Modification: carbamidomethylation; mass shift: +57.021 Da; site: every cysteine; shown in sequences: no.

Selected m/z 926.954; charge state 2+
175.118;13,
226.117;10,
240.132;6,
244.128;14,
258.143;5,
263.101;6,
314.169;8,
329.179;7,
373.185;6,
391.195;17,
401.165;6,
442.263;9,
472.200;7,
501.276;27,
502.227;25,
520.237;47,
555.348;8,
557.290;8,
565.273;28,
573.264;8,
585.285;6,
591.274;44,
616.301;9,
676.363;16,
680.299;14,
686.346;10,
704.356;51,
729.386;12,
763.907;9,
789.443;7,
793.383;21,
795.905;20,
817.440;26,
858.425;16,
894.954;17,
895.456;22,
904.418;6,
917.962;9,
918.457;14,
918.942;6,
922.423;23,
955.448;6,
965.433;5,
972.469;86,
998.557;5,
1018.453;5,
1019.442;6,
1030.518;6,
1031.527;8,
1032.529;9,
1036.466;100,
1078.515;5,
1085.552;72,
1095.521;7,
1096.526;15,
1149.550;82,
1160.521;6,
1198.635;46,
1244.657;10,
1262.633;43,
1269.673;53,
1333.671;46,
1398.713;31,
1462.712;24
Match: FDKEALINELDAM(+15.99)TAR
Match probability: 0.99
PTMs: oxidation on M13
Chemical formula: C79H129N21O28S
Cleavages seen: 11 of 15
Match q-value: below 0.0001
Measured neutral mass: 1851.893 Da
Order not fixed by the main ion series: F1-D2, A12-A15
Annotation: [(1036.466, "y9+"), (972.469, "y9-CH4SO+"), (1149.550, "y10+"), (1085.552, "y10-CH4SO+"), (1269.673, "y12-CH4SO+"), (704.356, "b6+"), (520.237, "b4+"), (1333.671, "y12+"), (1198.635, "y11-CH4SO+"), (591.274, "b5+"), (1262.633, "y11+"), (1398.713, "y13-CH4SO+"), (565.273, "y5+"), (501.276, "y5-CH4SO+"), (817.440, "b7+"), (502.227, "b4-H2O+"), (1462.712, "y13+"), (922.423, "y8+"), (895.456, "precursor-CH4SO++ 13C"), (793.383, "y7+"), (795.905, "y14++"), (391.195, "b3+"), (894.954, "precursor-CH4SO++"), (676.363, "a6+"), (858.425, "y8-CH4SO+"), (680.299, "y6+"), (244.128, "internal DK"), (175.118, "y1+"), (729.386, "y7-CH4SO+"), (686.346, "b6-H2O+"), (763.907, "y14-CH4SO++"), (442.263, "internal KEAL"), (616.301, "y6-CH4SO+"), (314.169, "internal EAL"), (573.264, "b5-H2O+"), (789.443, "a7+"), (329.179, "internal KEA"), (472.200, "internal NELD"), (373.185, "b3-H2O+"), (904.418, "y8-H2O+"), (240.132, "internal KE-H2O"), (1019.442, "y9-NH3+"), (263.101, "b2+"), (258.143, "internal KE"), (1018.453, "y9-H2O+")]

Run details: Cleavage enzyme: trypsin. Acquisition details: instrument Orbitrap Fusion Lumos, fragmentation HCD.